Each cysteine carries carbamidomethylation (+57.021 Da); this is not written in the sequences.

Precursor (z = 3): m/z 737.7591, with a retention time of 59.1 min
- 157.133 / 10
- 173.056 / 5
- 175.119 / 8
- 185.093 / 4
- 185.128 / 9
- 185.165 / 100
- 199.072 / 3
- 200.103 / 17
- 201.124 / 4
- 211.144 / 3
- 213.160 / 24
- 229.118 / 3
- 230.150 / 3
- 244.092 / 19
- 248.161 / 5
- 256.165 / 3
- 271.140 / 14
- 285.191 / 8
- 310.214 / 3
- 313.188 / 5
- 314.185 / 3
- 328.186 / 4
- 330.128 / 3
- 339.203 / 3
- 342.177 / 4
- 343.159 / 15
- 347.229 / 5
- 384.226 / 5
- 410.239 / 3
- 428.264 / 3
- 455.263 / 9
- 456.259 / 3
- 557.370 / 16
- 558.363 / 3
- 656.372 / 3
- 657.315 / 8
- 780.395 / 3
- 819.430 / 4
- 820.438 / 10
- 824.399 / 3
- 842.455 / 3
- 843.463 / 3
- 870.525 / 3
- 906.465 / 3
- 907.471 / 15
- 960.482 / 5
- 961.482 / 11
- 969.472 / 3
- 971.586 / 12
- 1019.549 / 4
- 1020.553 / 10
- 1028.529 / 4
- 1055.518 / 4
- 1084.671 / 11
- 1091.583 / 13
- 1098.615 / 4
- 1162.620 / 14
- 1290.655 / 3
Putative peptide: VIDGAVDDLTKITGQKPIVTK (confidence 90%)
Elemental formula: C98H171N25O32 | Explained intensity: 46% | Bond coverage: 7 of 20 | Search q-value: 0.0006 | Neutral mass: 2210.255 Da | Residues the ladder does not order: V1-I2, G4-K11, T13-K16, P17-I18, T20-K21
Identified fragments: 185.165 -> a(2); 213.160 -> b(2); 230.150 -> y(2)-H2O; 244.092 -> int(DGA); 248.161 -> y(2); 310.214 -> int(PIV); 328.186 -> b(3); 330.128 -> int(VDD); 343.159 -> int(DGAV); 347.229 -> y(3); 557.370 -> y(5); 819.430 -> b(16)-NH3²⁺; 971.586 -> y(9); 1084.671 -> y(10)
Likely interfering peptide: AGAIAALSPIM(ox)SEVK (2+, m/z 737.41): 200.103 -> b(3); 313.188 -> b(4); 384.226 -> b(5); 455.263 -> b(6); 906.465 -> y(8); 1019.549 -> y(9)

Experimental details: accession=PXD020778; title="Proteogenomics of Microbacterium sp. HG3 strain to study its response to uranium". Sample organism: Microbacterium sp. Conditions of this sample: strain: HG3. Proteolysis: trypsin. The instrument used was Q Exactive HF.